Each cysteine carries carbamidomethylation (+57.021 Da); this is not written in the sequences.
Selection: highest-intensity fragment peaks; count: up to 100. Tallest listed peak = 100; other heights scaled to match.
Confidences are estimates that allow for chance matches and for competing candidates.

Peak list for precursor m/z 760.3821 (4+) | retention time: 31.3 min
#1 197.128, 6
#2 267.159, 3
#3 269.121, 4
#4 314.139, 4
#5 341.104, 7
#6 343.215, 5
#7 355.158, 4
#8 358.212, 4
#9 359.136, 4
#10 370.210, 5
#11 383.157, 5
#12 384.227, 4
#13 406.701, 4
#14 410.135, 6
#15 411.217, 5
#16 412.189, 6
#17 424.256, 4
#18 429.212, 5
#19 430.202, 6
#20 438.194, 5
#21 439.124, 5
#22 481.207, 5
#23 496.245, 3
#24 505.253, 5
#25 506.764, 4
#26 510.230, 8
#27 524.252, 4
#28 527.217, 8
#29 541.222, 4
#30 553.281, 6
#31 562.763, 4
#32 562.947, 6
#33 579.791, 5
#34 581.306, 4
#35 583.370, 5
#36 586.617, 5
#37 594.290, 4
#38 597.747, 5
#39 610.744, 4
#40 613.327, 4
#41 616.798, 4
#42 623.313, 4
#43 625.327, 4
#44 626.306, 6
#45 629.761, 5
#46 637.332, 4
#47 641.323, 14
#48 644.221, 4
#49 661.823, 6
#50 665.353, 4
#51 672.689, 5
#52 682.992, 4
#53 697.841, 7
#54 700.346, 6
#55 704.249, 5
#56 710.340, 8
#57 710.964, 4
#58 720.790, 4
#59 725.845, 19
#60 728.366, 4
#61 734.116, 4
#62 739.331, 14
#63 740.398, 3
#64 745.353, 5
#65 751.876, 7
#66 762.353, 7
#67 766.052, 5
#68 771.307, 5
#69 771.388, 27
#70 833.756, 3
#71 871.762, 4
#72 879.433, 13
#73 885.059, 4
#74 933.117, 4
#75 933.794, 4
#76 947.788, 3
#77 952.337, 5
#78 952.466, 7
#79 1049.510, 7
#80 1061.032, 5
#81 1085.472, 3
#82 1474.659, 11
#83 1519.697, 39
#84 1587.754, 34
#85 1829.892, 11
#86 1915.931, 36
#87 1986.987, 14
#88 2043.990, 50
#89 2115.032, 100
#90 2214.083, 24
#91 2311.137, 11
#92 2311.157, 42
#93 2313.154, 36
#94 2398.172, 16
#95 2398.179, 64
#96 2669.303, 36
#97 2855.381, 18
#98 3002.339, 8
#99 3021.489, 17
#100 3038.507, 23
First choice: AIGQGDVSPVAGASAAVHGAPTDRTDEAYVR, very high
Modifications: none; Mass error: +4.6 ppm; Share of listed intensity explained: 45%; Cleavages seen: 17 of 30; Source protein: DUF4136 domain-containing protein (CCNA_03437, A0A0H3CCA5); Residues: 23-53; Taxon: Caulobacter vibrioides; Observed mass: 3037.499 Da; Order not fixed by the main ion series: A1-G3, G5-V7, S14-A15, G19-A20, P21-T22, R24-D26, E27-R31
Fragment matches:
mz,ion
197.128,int. PV
370.210,b4
496.245,y8-H2O 2+
505.253,y8 2+
524.252,b6-H2O
562.763,y9 2+
562.947,y15 3+
586.617,y16 3+
613.327,a7
623.313,b7-H2O
637.332,y5
641.323,b7
661.823,y11 2+
710.340,b8-H2O
725.845,y13 2+
728.366,b8
879.433,y16 2+
933.117,y28 3+
1049.510,y21-NH3 2+
1587.754,y14
1915.931,y18
1986.987,y19
2043.990,y20
2115.032,y21
2214.083,y22
2311.137,y23
2398.172,y24
2669.303,y27
3038.507,parent

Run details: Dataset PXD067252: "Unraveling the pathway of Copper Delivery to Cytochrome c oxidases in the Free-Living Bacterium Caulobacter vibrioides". Species: Caulobacter vibrioides NA1000. Experimental condition: strain: NA1000; material: whole cells. Proteolytic enzyme: trypsin. Spectra were acquired on timsTOF Pro.